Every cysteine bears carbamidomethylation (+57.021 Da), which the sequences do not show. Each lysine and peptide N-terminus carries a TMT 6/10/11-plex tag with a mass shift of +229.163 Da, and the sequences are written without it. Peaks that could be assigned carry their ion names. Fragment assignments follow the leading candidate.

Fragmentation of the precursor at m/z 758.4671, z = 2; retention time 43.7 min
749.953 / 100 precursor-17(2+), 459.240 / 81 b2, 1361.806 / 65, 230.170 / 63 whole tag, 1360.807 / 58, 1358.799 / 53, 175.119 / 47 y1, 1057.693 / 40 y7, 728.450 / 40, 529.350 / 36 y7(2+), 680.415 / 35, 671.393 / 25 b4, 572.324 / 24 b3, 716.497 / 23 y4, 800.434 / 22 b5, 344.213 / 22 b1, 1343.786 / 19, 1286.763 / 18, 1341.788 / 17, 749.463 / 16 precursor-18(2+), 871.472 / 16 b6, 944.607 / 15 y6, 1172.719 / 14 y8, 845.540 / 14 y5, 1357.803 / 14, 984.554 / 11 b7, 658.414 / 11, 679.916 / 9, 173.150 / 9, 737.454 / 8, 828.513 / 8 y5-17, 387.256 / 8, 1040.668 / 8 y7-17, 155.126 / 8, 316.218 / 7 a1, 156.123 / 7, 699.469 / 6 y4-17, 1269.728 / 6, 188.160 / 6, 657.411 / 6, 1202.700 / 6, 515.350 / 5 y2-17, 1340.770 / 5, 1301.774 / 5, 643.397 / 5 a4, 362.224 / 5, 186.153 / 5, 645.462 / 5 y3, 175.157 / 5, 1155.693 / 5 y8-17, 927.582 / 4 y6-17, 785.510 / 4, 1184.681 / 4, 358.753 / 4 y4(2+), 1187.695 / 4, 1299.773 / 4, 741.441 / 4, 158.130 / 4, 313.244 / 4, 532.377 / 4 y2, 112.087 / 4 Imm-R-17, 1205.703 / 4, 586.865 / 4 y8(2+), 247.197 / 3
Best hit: NDLVEALKR (0.99)
Elemental formula: C61[13C]8H120N16[15N]2O19 | Calculated mass: 1514.9186 Da | Precursor error: +0.7 ppm | Share of listed intensity explained: 58% | Bonds covered: 8 of 8 | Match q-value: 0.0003 | Protein: F-actin-capping protein subunit beta (Capzb, Q5XI32) | Protein positions: 260-268 | Order not fixed by the main ion series: none

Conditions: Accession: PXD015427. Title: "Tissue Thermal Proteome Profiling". Species: Rattus norvegicus. Thermal proteome profiling is applied to tissues from animals dosed with the histone deacetylase inhibitor panobinostat, and to whole blood, to map proteome-wide thermal stability and organ-specific target and off-target engagement. Samples heated across a temperature range are multiplexed with TMT10 labels, so each run holds several temperature points. Proteolytic enzyme: trypsin. For these measurements the instrument was Q Exactive and fragmentation was done by HCD.